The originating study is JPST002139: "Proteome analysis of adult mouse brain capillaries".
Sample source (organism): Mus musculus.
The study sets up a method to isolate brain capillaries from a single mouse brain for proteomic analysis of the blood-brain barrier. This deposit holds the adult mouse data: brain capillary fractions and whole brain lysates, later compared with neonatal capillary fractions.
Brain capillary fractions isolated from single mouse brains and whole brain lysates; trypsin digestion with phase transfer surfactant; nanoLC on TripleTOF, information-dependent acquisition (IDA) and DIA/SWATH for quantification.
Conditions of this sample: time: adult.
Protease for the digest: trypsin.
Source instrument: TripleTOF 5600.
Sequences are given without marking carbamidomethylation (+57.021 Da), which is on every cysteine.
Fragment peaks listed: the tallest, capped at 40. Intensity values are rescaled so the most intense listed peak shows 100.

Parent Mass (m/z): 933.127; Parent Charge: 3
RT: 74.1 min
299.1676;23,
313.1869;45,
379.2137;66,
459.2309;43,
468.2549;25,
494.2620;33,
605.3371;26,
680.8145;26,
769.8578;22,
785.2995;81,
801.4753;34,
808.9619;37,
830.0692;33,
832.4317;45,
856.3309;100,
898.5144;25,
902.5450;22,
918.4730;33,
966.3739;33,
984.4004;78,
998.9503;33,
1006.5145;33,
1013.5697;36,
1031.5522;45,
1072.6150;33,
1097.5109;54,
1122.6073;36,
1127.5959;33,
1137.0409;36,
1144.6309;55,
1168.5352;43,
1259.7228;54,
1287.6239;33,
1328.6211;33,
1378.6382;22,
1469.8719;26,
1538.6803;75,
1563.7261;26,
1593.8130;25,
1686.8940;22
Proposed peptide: ALGAIVYITEIDPICALQACMDGFR
P(correct): 90%
Modified residues: only the fixed ones
Calculated monoisotopic mass: 2796.3649 Da
Bonds covered: 10 of 24
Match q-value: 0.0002
Taxon: Mus musculus
Precursor neutral mass: 2796.359 Da
Order not shown by the fragments: A1-A4, I5-V6, Y7-I8, E10-D12, P13-C15, A16-L17, C20-D22, G23-R25
Fragment annotation: y7 = 856.3309, y6 = 785.2995, y8 = 984.4004, y13 = 1538.6803, y3 = 379.2137, b4 = 313.1869, y10 = 1168.5352, b10-H2O = 1013.5697, y19²⁺ = 1137.0409, b8 = 801.4753, y8-H2O = 966.3739, y17²⁺ = 998.9503, b9 = 902.5450, y13²⁺ = 769.8578